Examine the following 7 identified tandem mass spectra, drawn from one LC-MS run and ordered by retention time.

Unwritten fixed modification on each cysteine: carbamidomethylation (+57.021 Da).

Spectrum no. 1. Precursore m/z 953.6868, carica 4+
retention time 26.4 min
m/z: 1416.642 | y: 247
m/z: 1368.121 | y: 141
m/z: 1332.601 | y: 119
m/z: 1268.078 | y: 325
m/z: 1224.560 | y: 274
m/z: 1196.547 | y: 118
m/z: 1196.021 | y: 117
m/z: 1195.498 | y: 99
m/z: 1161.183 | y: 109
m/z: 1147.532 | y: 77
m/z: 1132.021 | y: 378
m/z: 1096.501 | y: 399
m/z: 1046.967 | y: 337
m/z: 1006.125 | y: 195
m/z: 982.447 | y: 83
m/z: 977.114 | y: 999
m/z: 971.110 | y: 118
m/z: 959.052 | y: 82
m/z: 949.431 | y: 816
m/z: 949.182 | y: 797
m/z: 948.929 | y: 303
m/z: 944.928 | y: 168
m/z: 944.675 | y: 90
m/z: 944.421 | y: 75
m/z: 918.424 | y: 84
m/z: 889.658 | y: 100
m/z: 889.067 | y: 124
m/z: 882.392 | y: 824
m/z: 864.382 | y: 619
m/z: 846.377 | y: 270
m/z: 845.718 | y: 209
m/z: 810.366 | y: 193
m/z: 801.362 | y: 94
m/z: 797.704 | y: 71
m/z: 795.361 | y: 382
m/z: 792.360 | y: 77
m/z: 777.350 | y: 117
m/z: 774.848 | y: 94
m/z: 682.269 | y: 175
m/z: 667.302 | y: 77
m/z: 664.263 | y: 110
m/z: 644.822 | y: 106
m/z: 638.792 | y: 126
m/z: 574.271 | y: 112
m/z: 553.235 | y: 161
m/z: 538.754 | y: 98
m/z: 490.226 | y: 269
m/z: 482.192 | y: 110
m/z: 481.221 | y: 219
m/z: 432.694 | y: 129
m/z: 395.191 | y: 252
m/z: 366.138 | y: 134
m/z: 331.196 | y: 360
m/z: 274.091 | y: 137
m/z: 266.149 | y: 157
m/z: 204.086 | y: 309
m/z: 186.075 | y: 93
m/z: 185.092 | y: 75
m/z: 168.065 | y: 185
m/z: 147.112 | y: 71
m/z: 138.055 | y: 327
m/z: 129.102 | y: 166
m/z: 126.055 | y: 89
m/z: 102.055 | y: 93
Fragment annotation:
* 147.11 = y1 +K
* 331.20 = y3 +PS
* 644.82 = y11^2
* 982.45 = y16^2
* 1046.97 = y17^2 +E
* 1096.50 = y18^2 +V
* 1132.02 = y19^2 +A
* 797.70 = y20^3 +Q
* 1224.56 = y21^2 +G
* 1268.08 = y22^2 +S
* 845.72 = y22^3
* 1332.60 = y23^2 +E
* 1368.12 = y24^2 +A
* 1416.64 = y25^2 +P
* 977.11 = y26^3 +P
* 1006.13 = y27^3 +S
* 553.24 = b5
* 795.36 = b7 +EI
* 882.39 = b8 +S
* 490.23 = b9^2 +P
* 538.75 = b10^2 +P
* 1147.53 = b11 +A
* 574.27 = b11^2
* 638.79 = b12^2 +E
* 774.85 = b15^2 +SGQ
* 810.37 = b16^2 +A
* 129.10 = y1-18
* 664.26 = b6-18
* 777.35 = b7-18
* 864.38 = b8-18
* 432.69 = b8-18^2
* 481.22 = b9-18^2
* 801.36 = b16-18^2
* 102.06 = a1
* 948.93 = prec-18^4
* 949.18 = prec-17^4
* 185.09 = internal SP
* 266.15 = internal PPA
* 395.19 = internal PPAE
* 949.43 = prec-17^4+i
Proposed sequence: EQSHAEISPPAESGQAVEECKEEGEEKQEKEPSK as its M+1 isotope
Est. probability: 90%
Mods: only the fixed ones
Calculated mass: 3809.7174 Da
Matched intensity: 76%
Observed mass: 3810.718 Da (M+1 peak)
Stretches of unproven order: E1-A5, E6-I7, E19-E23, G24-E31, P32-S33

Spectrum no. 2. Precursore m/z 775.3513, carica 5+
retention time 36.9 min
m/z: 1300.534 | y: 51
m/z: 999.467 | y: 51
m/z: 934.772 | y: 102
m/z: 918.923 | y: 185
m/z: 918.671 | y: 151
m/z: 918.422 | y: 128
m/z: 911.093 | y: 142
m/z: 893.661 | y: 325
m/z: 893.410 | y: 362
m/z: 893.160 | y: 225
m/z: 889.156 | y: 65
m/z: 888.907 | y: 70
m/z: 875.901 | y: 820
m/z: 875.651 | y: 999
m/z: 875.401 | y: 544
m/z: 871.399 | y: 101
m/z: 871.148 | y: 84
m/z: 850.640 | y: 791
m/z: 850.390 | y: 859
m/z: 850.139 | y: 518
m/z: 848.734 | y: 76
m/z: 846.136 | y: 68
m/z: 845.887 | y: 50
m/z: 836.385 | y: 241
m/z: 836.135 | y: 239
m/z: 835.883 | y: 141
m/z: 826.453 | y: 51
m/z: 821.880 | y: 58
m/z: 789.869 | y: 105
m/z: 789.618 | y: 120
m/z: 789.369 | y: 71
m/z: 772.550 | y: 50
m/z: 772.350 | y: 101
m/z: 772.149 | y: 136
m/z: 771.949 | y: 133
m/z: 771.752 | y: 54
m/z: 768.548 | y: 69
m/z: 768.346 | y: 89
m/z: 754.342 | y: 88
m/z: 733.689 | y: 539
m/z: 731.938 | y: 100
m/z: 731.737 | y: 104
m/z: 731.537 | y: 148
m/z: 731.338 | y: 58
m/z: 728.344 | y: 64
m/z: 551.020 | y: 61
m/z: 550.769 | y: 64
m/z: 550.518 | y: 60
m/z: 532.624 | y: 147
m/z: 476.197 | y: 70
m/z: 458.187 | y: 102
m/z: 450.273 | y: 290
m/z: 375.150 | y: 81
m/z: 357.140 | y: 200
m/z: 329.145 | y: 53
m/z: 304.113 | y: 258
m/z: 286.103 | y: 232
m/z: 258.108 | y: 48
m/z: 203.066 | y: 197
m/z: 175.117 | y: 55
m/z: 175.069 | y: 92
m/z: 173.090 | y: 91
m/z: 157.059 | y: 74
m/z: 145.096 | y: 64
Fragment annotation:
* 175.12 = y1 +R
* 450.27 = y7^2
* 532.62 = y13^3
* 733.69 = y19^3
* 911.09 = y24^3
* 934.77 = y25^3 +A
* 999.47 = y27^3 +GH
* 203.07 = b2 +SD
* 304.11 = b3 +T
* 375.15 = b4 +A
* 476.20 = b5 +T
* 286.10 = b3-18
* 357.14 = b4-18
* 458.19 = b5-18
* 175.07 = a2
* 771.75 = prec-18^5
* 771.95 = prec-17^5
* 772.15 = prec-17^5+i
* 772.35 = prec-17^5+2i
* 772.55 = prec-17^5+3i
Proposed sequence: SDTATGGESAGHATSSQEPSGCSDQRPAEDLNIRVER
Est. probability: 90%
Mods: only the fixed ones
Calculated mass: 3871.7263 Da
Matched intensity: 26%
Observed mass: 3871.720 Da
Stretches of unproven order: S1-D2, G6-A10, G11-H12, T14-E18, P19-D24, Q25-D30, L31-E36

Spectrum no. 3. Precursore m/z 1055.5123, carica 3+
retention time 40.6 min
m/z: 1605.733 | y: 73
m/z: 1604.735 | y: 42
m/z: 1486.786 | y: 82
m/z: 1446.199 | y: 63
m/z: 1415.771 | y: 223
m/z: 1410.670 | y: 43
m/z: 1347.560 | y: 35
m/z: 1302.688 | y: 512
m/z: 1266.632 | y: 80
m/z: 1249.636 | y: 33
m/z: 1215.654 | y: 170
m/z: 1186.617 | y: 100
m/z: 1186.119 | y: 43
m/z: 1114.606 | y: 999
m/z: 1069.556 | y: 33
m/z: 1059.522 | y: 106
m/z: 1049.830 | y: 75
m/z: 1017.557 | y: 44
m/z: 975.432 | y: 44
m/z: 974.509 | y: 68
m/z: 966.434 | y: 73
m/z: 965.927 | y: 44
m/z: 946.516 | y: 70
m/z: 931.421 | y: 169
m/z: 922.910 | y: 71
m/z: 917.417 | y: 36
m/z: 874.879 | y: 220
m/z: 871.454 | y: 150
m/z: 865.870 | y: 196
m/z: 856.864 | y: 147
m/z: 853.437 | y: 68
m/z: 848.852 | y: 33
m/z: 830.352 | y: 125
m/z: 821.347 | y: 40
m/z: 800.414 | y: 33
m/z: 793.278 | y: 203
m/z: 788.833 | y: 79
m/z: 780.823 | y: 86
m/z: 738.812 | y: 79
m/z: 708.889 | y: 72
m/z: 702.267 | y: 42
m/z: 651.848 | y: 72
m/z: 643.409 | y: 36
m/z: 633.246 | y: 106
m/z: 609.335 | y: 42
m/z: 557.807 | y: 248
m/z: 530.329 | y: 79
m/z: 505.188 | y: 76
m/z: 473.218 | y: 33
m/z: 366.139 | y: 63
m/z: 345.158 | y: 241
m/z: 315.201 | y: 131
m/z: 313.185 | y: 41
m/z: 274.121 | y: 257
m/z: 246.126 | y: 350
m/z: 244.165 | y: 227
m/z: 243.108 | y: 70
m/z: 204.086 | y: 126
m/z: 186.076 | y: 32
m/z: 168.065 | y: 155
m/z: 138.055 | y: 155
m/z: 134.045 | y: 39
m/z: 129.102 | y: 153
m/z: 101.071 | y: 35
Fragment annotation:
* 244.17 = y2 +PK
* 315.20 = y3 +A
* 530.33 = y5 +SK
* 643.41 = y6 +I
* 946.52 = y9 +SSE
* 1017.56 = y10 +A
* 1114.61 = y11 +P
* 557.81 = y11^2
* 1215.65 = y12 +T
* 1302.69 = y13 +S
* 651.85 = y13^2
* 1415.77 = y14 +I
* 1186.12 = y23^2
* 274.12 = b2 +CI
* 345.16 = b3 +A
* 505.19 = b4 +C
* 633.25 = b5 +Q
* 793.28 = b6 +C
* 1347.56 = b11
* 788.83 = b13^2 +QT
* 874.88 = b15^2 +TA
* 931.42 = b16^2 +I
* 129.10 = y1-18
* 830.35 = b14-18^2
* 865.87 = b15-18^2
* 922.91 = b16-17^2
* 965.93 = b17-18^2
* 246.13 = a2
* 243.11 = internal QN
* 313.19 = internal PSK
* 473.22 = internal IACQ
* 101.07 = Imm-Q
* 966.43 = b17-18^2+i
* 1186.62 = y23^2+i
Proposed sequence: CIACQCPSKQNQTTAISTPASSEISKAPK as its M+1 isotope
Est. probability: 85%
Mods: only the fixed ones
Calculated mass: 3162.5108 Da
Matched intensity: 72%
Observed mass: 3163.515 Da (M+1 peak)
Stretches of unproven order: C1-I2, P7-N11, Q12-T13, T14-A15, S21-E23, S25-K26, P28-K29

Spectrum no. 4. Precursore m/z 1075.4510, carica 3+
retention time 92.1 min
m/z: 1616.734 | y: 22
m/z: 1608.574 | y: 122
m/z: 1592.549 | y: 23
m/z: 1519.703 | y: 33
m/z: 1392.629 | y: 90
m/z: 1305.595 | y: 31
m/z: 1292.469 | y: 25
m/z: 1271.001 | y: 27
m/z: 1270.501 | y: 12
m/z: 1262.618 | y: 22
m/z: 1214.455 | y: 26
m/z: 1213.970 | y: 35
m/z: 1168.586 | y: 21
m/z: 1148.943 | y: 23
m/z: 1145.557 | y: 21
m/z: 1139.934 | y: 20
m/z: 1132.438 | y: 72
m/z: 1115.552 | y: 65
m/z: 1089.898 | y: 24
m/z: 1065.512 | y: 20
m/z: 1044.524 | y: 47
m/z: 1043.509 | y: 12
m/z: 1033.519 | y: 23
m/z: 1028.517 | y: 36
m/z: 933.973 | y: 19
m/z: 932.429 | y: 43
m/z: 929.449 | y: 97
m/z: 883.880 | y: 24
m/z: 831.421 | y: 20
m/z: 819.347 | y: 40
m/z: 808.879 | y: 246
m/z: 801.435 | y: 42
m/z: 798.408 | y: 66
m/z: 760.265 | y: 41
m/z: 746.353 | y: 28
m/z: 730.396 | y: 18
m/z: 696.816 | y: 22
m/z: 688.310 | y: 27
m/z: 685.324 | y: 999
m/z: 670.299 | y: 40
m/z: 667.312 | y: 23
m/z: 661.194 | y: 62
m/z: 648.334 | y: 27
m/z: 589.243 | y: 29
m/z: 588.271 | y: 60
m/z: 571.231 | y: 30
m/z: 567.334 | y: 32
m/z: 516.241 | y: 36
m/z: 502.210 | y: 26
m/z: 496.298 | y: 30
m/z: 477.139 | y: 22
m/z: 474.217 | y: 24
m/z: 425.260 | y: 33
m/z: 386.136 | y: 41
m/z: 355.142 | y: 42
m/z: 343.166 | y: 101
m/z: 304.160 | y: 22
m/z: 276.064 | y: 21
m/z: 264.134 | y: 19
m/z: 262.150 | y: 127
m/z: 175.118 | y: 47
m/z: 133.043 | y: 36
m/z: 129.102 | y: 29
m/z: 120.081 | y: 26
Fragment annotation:
* 175.12 = y1 +R
* 262.15 = y2 +S
* 588.27 = y5 +PND
* 685.32 = y6 +P
* 343.17 = y6^2
* 798.41 = y7 +I
* 929.45 = y8 +M
* 1028.52 = y9 +V
* 1115.55 = y10 +S
* 1262.62 = y11 +F
* 1519.70 = y13 +PC
* 808.88 = y14^2 +P
* 1132.44 = b10
* 1292.47 = b11 +C
* 1608.57 = b14 +SND
* 1213.97 = b21^2
* 1270.50 = b22^2 +I
* 667.31 = y6-18
* 1089.90 = b19-18^2
* 1139.93 = b20-17^2
* 355.14 = internal PPC
* 477.14 = internal CSND
* 502.21 = internal PPCF
* 589.24 = internal PPCFS
* 688.31 = internal PPCFSV
* 120.08 = Imm-F
* 133.04 = Imm-C(cam)
* 1271.00 = b22^2+i
Proposed sequence: FSDGQHCSNVCSNDPPCFSVMIPPNDSR
Est. probability: 90%
Mods: only the fixed ones
Calculated mass: 3223.3216 Da
Matched intensity: 69%
Observed mass: 3223.331 Da
Stretches of unproven order: F1-V10, S12-D14, P16-C17, P24-D26

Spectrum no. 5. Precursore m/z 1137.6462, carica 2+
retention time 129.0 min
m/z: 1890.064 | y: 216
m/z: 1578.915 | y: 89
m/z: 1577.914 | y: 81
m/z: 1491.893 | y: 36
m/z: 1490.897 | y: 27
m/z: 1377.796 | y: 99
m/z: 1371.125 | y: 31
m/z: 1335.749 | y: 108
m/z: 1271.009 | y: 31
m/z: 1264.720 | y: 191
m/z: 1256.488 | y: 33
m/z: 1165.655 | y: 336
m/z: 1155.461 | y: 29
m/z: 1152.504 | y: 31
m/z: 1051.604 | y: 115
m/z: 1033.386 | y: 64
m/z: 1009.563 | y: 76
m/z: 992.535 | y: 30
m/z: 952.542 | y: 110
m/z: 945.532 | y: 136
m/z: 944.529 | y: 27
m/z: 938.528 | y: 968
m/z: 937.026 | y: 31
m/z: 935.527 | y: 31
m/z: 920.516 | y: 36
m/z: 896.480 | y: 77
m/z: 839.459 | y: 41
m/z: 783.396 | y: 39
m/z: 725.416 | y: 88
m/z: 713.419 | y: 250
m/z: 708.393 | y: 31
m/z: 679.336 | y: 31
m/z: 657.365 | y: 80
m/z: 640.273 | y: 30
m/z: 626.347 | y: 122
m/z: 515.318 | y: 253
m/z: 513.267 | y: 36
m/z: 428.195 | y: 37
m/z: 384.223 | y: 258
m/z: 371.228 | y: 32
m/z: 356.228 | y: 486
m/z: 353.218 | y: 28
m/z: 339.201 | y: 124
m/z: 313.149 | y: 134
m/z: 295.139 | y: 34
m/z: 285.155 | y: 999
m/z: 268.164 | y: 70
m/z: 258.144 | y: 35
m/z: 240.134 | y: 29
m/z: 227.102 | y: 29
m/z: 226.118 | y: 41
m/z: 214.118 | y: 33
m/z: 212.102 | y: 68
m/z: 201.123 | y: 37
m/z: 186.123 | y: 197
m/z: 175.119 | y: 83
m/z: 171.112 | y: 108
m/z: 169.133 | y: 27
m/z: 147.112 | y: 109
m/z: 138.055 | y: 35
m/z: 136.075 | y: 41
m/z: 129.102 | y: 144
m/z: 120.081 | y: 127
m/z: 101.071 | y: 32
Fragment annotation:
* 147.11 = y1 +K
* 515.32 = y5
* 713.42 = y7 +PT
* 938.53 = y9 +PQ
* 1051.60 = y10 +I
* 1165.66 = y11 +N
* 1264.72 = y12 +V
* 1377.80 = y13 +L
* 1490.90 = y14 +L
* 1577.91 = y15 +S
* 1890.06 = y18 +PNT
* 945.53 = y18^2
* 171.11 = b2 +VA
* 285.16 = b3 +N
* 384.22 = b4 +V
* 783.40 = b8
* 896.48 = b9 +L
* 1009.56 = b10 +L
* 1335.75 = b13 +VNI
* 129.10 = y1-18
* 920.52 = y9-18
* 937.03 = y18-17^2
* 679.34 = b7-17
* 992.54 = b10-17
* 356.23 = a4
* 186.12 = internal NV-28
* 201.12 = internal SL
* 212.10 = internal PN
* 214.12 = internal NV
* 226.12 = internal PQ
* 295.14 = internal PNT-18
* 313.15 = internal PNT
* 339.20 = internal IPQ
* 513.27 = internal PNTSL
* 626.35 = internal PNTSLL
* 101.07 = Imm-Q
* 1491.89 = y14+i
* 1578.92 = y15+i
Proposed sequence: VANVPNTSLLVNIPQPTPASLK as its M+1 isotope
Est. probability: 90%
Mods: none
Calculated mass: 2272.2791 Da
Matched intensity: 83%
Observed mass: 2273.278 Da (M+1 peak)
Stretches of unproven order: V1-A2, P5-T7, P14-Q15, P16-T17, P18-L21

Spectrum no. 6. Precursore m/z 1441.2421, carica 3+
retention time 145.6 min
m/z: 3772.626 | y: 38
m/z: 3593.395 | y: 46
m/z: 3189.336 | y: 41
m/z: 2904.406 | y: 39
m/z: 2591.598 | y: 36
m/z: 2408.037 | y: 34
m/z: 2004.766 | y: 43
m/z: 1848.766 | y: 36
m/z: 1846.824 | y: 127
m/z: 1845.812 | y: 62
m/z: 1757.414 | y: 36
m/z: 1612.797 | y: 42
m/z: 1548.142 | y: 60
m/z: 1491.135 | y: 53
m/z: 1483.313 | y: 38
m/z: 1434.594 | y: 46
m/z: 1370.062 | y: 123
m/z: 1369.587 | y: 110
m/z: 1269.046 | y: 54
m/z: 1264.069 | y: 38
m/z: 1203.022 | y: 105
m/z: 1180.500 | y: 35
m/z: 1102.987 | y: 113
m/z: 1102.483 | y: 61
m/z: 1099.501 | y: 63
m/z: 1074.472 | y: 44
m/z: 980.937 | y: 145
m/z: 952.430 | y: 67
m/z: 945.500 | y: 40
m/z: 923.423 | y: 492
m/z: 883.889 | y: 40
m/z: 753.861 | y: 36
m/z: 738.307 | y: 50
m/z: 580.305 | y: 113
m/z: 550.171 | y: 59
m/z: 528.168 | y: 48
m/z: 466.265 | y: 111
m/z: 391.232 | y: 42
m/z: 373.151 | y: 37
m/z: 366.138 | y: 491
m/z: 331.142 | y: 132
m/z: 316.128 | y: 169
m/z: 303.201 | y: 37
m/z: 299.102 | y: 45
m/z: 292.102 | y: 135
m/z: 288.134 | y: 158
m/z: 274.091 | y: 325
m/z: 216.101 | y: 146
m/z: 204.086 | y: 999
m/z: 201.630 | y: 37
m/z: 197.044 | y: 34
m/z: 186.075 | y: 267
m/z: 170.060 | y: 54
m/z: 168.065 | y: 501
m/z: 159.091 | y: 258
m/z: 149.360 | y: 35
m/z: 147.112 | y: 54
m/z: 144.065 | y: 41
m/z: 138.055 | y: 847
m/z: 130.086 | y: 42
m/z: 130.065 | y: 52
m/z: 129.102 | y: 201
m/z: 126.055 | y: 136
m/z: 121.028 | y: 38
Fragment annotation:
* 147.11 = y1 +K
* 303.20 = y3 +GV
* 466.27 = y4 +Y
* 580.31 = y5 +N
* 952.43 = y8 +NEE
* 1099.50 = y9 +F
* 923.42 = y15^2
* 980.94 = y16^2 +D
* 1102.48 = y18^2 +GW
* 1269.05 = y21^2 +MSN[Deamidated]
* 1370.06 = y23^2 +SD
* 1434.59 = y24^2 +E
* 1491.14 = y25^2 +L
* 316.13 = b2 +WE
* 373.15 = b3 +G
* 129.10 = y1-18
* 130.09 = y1-17
* 288.13 = a2
* 159.09 = Imm-W
* 1102.99 = y18^2+i
Proposed sequence: WEGGDSNSDDYDLESDMSN[Deamidated]GWDPNEMFKFNEENYGVK
Est. probability: 85%
Mods: deamidation on N19
Calculated mass: 4320.6961 Da
Matched intensity: 30%
Observed mass: 4320.704 Da
Stretches of unproven order: W1-E2, G4-D12, S15-D16, M17-N19, G20-W21, P23-K28, N30-E32, G35-V36

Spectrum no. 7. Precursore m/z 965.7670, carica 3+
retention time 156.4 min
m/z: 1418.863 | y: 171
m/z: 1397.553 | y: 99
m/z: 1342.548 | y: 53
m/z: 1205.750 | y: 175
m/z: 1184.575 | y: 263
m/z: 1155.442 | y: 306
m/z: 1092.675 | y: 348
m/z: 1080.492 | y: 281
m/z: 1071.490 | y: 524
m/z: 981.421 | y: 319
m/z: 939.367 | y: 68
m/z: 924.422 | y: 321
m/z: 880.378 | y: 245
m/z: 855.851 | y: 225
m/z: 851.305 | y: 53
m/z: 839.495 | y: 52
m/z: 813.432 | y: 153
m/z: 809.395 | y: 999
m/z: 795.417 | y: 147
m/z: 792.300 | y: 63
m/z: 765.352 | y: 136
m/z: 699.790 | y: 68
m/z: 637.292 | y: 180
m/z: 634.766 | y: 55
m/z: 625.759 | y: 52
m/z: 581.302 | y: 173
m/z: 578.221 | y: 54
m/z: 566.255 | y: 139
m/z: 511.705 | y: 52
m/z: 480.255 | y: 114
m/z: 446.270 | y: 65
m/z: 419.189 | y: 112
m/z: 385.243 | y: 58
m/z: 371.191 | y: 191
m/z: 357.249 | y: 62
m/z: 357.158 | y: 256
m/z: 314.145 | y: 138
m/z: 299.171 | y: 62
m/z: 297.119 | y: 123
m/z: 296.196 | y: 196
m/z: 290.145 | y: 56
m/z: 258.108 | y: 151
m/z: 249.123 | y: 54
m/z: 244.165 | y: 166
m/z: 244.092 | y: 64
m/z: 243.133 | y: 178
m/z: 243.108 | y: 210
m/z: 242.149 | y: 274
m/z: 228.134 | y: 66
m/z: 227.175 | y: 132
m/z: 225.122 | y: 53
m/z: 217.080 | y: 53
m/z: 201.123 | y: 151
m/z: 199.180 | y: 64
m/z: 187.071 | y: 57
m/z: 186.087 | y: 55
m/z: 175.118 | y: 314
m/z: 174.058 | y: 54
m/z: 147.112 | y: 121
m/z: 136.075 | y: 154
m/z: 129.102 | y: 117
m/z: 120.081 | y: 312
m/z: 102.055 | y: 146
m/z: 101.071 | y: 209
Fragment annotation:
* 175.12 = y1 +R
* 480.26 = y4 +GTF
* 581.30 = y5 +T
* 809.40 = y7 +PM
* 924.42 = y8 +D
* 1071.49 = y9 +F
* 1184.58 = y10 +L
* 357.16 = b3 +CPV
* 792.30 = b7
* 939.37 = b8 +F
* 1155.44 = b10 +TD
* 314.15 = internal ANQ
* 101.07 = Imm-Q
* 102.06 = Imm-E
* 120.08 = Imm-F
Proposed sequence: CPVCSSTFTDLEANQLFDPMTGTFR as its M+1 isotope
Est. probability: 90%
Mods: only the fixed ones
Calculated mass: 2893.2721 Da
Matched intensity: 41%
Observed mass: 2894.279 Da (M+1 peak)
Stretches of unproven order: C1-V3, C4-T7, T9-D10, L11-Q15, P19-M20, G22-F24

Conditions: Source species: Homo sapiens. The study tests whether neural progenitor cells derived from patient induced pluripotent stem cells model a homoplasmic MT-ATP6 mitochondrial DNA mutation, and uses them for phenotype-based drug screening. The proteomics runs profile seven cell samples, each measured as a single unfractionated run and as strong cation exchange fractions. The sample: method: strong cation exchange fractionation; extract: strong cation exchange peptide fraction; fraction: SCX fraction 4. Protein digestion was performed with trypsin. Fragmentation: HCD.